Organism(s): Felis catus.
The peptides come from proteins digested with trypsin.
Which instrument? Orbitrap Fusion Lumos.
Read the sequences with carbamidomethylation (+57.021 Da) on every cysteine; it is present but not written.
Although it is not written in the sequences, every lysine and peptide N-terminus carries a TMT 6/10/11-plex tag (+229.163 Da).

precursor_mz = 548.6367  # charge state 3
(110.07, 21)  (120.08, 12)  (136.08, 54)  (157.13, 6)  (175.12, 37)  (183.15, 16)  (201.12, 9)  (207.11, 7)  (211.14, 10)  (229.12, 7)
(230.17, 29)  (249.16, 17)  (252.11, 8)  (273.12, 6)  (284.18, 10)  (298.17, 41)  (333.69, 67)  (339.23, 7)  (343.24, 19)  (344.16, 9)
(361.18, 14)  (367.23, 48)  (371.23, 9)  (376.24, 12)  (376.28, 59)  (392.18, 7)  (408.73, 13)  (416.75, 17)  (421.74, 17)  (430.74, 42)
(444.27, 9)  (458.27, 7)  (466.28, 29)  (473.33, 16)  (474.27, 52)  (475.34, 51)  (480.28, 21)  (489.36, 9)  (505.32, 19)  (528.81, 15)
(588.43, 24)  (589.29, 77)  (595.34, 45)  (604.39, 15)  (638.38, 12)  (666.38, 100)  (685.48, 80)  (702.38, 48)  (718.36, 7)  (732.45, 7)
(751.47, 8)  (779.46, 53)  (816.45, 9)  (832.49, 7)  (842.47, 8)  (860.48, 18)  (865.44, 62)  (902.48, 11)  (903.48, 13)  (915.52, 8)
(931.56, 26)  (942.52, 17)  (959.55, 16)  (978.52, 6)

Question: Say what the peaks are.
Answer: 110.07 = H immonium, 136.08 = Y immonium, 175.12 = y(1), 201.12 = int. VE-CO, 229.12 = int. VE, 230.17 = whole tag, 273.12 = y(2)-NH3, 298.17 = b(3)++, 333.69 = b(4)++, 339.23 = a(1), 344.16 = y(3)-NH3, 361.18 = y(3), 367.23 = b(1), 392.18 = int. YID, 474.27 = y(4), 589.29 = y(5), 595.34 = b(3), 638.38 = a(4), 666.38 = b(4), 702.38 = y(6), 751.47 = a(5), 779.46 = b(5), 865.44 = y(7), 942.52 = b(6), 978.52 = y(8)

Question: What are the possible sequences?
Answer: HVEAIYIDIADR - 99%

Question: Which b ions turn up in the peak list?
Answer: b1, b3, b4, b5 and b6.